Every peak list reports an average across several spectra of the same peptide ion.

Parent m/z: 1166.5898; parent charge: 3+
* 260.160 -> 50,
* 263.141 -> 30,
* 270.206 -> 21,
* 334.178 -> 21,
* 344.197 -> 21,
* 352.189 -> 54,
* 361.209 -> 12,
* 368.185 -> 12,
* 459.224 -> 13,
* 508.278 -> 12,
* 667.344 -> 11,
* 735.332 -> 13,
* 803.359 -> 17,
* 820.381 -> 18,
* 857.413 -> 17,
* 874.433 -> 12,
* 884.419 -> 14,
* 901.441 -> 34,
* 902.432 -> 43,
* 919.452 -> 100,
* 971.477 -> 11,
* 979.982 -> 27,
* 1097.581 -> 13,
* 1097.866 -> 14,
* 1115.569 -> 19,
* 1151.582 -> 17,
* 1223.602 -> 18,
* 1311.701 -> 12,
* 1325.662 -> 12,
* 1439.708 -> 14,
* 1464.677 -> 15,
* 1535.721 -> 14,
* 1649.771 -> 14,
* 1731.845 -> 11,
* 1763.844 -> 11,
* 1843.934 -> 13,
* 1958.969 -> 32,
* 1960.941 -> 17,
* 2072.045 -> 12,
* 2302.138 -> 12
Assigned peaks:
y2 260.160
y3 361.209
y4 508.278
b8-NH3 803.359
b8 820.381
b9-H2O 901.441
b9-NH3 902.432
b9 919.452
b11-H2O 1097.581
b11 1115.569
b13-NH3 1325.662
Peptide candidates:
* LATEFSGNVPVLNAGDGSNQHPTQTLLDLFTIQ: 60%

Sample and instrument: Organism of origin: Escherichia coli. Frag. method: HCD.